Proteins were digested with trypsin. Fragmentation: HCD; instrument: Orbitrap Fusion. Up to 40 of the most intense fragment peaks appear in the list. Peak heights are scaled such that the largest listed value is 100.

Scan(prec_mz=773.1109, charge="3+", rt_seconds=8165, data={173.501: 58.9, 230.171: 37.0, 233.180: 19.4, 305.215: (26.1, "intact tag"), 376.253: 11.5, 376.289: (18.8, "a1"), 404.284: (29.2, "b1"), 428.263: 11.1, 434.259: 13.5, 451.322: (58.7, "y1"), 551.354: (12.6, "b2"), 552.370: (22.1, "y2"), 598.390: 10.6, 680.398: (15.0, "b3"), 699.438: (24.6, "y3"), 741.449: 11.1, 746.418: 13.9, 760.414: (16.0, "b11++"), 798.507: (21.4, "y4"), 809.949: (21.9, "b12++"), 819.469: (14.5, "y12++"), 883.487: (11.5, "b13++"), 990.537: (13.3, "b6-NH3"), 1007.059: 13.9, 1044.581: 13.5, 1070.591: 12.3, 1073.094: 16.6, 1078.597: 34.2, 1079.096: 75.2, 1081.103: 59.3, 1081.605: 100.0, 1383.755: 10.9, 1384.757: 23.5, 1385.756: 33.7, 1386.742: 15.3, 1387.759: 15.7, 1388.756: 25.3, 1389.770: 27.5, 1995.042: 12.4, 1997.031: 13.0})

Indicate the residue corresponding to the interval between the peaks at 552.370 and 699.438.
Taking the difference yields 147.068, in agreement with phenylalanine (F), residue mass 147.068.

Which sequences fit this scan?
(+304.21)-VFEGNRPTNSIVFTK(+304.21) (confident, 99%)

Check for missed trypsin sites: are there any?
There are none.

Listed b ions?
b1, b2, b3, b11, b12 and b13.